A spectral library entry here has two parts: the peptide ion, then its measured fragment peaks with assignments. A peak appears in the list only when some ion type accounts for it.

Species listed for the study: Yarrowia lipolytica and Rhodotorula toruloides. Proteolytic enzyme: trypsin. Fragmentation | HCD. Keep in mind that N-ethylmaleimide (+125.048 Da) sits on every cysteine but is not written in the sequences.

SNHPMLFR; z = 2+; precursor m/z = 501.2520
"110.071","28"(imm(H)) "112.086","1"(imm(R-NH3)) "120.080","2"(imm(F)) "158.092","1"(y1-NH3) "175.118","8"(y1)
"185.055","2"(b2-NH3) "201.104","1"(int. PM-CO) "202.082","3"(b2) "229.100","2"(int. PM) "235.117","1"(int. HP)
"252.108","1"(int. NH) "305.160","1"(y2-NH3) "311.145","4"(a3) "321.130","21"(b3-H2O) "322.115","10"(b3-NH3)
"322.187","2"(y2) "332.185","6"(y5²⁺) "339.140","23"(b3) "342.184","1"(int. PML) "400.714","25"(y6²⁺)
"435.271","3"(y3) "449.222","1"(y7-NH3²⁺) "457.734","2"(y7²⁺) "492.738","26"(parent-NH3²⁺) "566.311","6"(y4)
"646.336","3"(y5-NH3) "663.362","100"(y5) "680.316","1"(b6) "800.420","8"(y6)
Confidence: 0.99